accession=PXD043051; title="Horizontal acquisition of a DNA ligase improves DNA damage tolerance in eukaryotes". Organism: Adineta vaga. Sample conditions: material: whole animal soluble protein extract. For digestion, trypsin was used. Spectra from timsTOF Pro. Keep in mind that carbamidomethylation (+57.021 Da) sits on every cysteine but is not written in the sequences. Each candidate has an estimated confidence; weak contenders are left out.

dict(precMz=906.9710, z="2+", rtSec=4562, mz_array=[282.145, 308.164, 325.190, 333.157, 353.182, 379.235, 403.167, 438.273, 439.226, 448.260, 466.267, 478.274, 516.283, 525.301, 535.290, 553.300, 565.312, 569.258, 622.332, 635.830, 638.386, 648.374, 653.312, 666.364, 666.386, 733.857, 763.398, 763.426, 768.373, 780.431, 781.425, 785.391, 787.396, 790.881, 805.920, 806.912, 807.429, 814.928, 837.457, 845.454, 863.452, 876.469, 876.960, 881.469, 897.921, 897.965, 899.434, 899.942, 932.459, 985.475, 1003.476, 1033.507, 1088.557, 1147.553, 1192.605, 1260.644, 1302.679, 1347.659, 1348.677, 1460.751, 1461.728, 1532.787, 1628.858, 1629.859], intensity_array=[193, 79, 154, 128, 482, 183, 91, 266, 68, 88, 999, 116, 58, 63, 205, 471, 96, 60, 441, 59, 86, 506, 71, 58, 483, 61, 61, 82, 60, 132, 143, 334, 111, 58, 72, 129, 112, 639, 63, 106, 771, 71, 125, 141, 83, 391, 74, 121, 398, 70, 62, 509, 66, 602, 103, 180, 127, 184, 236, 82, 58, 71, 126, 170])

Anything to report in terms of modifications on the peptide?
The answer is no.

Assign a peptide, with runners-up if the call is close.
SPPALSINTFYGSGFVR
Posterior probability: 0.99

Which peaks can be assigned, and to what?
282.15 = b3 | 325.19 = a4 | 353.18 = b4 | 379.24 = int(PPAL) | 438.27 = a5 | 448.26 = b5-H2O | 466.27 = b5 | 478.27 = y4 | 525.30 = a6 | 535.29 = b6-H2O | 553.30 = b6 | 565.31 = y5 | 622.33 = y6 | 638.39 = a7 | 648.37 = b7-H2O | 666.39 = b7 | 763.40 = b8-NH3 | 768.37 = y7-NH3 | 780.43 = b8 | 785.39 = y7 | 805.92 = y15-H2O++ | 814.93 = y15++ | 863.45 = y16++ | 881.47 = b9 | 897.97 = parent-H2O++ | 932.46 = y8 | 1033.51 = y9 | 1147.55 = y10 | 1260.64 = y11 | 1347.66 = y12 | 1460.75 = y13 | 1628.86 = y15 | 1629.86 = y15 isotope

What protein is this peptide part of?
Uncharacterized protein (EDS130_LOCUS22248, A0A814SBD2, Adineta ricciae), residues 851 to 867; it is shared, with other genes numbering 1.

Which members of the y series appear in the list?
y4, y5, y6, y7, y8, y9, y10, y11, y12, y13, y15 and y16.

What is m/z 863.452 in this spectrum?
The ion at m/z 863.452 is y16++, corresponding to the last 16 residues (PPALSINTFYGSGFVR), charge 2+.

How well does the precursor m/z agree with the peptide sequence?
Calculated m/z 906.9676 implies an error of +3.8 ppm.